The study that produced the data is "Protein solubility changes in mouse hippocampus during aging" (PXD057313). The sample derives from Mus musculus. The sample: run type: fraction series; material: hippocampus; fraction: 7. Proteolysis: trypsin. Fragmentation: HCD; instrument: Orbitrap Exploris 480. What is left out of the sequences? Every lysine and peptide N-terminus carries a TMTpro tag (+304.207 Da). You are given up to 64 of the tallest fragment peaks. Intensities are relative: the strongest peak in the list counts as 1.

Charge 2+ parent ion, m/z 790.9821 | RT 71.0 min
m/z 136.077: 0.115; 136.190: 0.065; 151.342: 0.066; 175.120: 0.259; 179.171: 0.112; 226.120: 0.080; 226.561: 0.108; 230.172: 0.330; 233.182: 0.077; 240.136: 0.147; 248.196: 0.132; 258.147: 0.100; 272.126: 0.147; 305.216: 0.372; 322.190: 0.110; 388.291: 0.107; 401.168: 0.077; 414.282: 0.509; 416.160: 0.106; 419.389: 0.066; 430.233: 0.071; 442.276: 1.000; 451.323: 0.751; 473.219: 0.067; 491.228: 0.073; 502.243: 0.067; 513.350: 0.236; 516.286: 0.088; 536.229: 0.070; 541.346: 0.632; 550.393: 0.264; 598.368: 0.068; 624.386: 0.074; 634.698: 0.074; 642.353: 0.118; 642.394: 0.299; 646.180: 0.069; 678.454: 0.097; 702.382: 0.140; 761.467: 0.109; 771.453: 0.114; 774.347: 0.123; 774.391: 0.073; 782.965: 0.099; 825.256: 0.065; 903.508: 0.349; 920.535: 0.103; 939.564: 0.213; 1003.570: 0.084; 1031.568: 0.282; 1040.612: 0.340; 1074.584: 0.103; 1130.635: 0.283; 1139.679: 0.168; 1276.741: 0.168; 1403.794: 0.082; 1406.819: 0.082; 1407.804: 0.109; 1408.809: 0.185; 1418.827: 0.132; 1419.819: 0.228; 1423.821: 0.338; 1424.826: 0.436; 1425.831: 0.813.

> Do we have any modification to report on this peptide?
No reportable modification.

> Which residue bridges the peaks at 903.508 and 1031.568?
Observed 128.060, residue mass 128.059, matched to glutamine (Q).

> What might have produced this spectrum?
1) HVTFNQVK | very strong

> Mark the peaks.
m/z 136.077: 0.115 ?; 136.190: 0.065 ?; 151.342: 0.066 ?; 175.120: 0.259 ?; 179.171: 0.112 ?; 226.120: 0.080 ?; 226.561: 0.108 ?; 230.172: 0.330 ?; 233.182: 0.077 ?; 240.136: 0.147 ?; 248.196: 0.132 ?; 258.147: 0.100 ?; 272.126: 0.147 ?; 305.216: 0.372 whole tag; 322.190: 0.110 ?; 388.291: 0.107 ?; 401.168: 0.077 ?; 414.282: 0.509 a1; 416.160: 0.106 ?; 419.389: 0.066 ?; 430.233: 0.071 ?; 442.276: 1.000 b1; 451.323: 0.751 y1; 473.219: 0.067 ?; 491.228: 0.073 int. TFNQ; 502.243: 0.067 ?; 513.350: 0.236 a2; 516.286: 0.088 b6^2+; 536.229: 0.070 ?; 541.346: 0.632 b2; 550.393: 0.264 y2; 598.368: 0.068 ?; 624.386: 0.074 b3-18; 634.698: 0.074 ?; 642.353: 0.118 ?; 642.394: 0.299 b3; 646.180: 0.069 ?; 678.454: 0.097 y3; 702.382: 0.140 ?; 761.467: 0.109 ?; 771.453: 0.114 b4-18; 774.347: 0.123 ?; 774.391: 0.073 ?; 782.965: 0.099 ?; 825.256: 0.065 ?; 903.508: 0.349 b5; 920.535: 0.103 ?; 939.564: 0.213 y5; 1003.570: 0.084 a6; 1031.568: 0.282 b6; 1040.612: 0.340 y6; 1074.584: 0.103 ?; 1130.635: 0.283 b7; 1139.679: 0.168 y7; 1276.741: 0.168 ?; 1403.794: 0.082 ?; 1406.819: 0.082 ?; 1407.804: 0.109 ?; 1408.809: 0.185 ?; 1418.827: 0.132 ?; 1419.819: 0.228 ?; 1423.821: 0.338 ?; 1424.826: 0.436 ?; 1425.831: 0.813 ?.

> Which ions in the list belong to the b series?
b1, b2, b3, b5, b6 and b7.

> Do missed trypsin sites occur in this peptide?
No missed cleavages.

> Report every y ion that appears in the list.
y1, y2, y3, y5, y6 and y7.

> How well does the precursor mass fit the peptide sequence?
By calculation the m/z is 790.9739, which means an error of +10.4 ppm.